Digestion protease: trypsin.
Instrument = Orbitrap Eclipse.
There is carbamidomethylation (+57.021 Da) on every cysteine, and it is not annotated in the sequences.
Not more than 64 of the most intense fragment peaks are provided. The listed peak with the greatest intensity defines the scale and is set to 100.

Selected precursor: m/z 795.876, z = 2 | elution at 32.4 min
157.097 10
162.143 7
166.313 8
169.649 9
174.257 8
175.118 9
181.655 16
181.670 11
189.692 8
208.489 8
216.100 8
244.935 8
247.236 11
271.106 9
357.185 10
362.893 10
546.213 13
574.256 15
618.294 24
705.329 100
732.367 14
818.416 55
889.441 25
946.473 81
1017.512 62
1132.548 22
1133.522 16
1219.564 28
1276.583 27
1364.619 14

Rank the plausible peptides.
VGASGSDAGAISGSGNQR (secure, 99%)

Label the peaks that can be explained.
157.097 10 b2+
162.143 7 unknown
166.313 8 unknown
169.649 9 unknown
174.257 8 unknown
175.118 9 y1+
181.655 16 unknown
181.670 11 unknown
189.692 8 unknown
208.489 8 unknown
216.100 8 internal-GAS
244.935 8 unknown
247.236 11 unknown
271.106 9 unknown
357.185 10 unknown
362.893 10 unknown
546.213 13 unknown
574.256 15 b7+
618.294 24 y6+
705.329 100 y7+
732.367 14 unknown
818.416 55 y8+
889.441 25 y9+
946.473 81 y10+
1017.512 62 y11+
1132.548 22 y12+
1133.522 16 unknown
1219.564 28 y13+
1276.583 27 y14+
1364.619 14 unknown

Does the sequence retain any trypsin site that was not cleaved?
None were missed.

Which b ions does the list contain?
b2 and b7.